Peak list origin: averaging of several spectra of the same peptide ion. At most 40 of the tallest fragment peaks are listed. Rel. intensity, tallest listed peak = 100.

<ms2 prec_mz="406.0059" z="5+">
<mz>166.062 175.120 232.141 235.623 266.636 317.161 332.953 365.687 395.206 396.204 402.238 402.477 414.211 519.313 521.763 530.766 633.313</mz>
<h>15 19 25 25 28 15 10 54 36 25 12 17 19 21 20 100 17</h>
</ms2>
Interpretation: ERAGFEVRDVHPTHYGR [0.99]
PTMs: none
Molecular formula: C88H132N30O26
Backbone bonds with an ion: 8 of 16
Source protein: DNA-directed RNA polymerase subunit beta (rpoB, P0A8V2)
Protein positions: 541-557
Organism: Escherichia coli
Residues the ladder does not order: E1-G4, F5-D9, V10-H11
Fragment ions: 175.120 y1, 232.141 y2, 266.636 y4++, 317.161 y5++, 365.687 y6++, 395.206 y3, 396.204 b4-H2O, 414.211 b4, 521.763 b9-H2O++, 530.766 b9++, 633.313 y5

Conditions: The biological source of the sample is Escherichia coli. The method of fragmentation was HCD.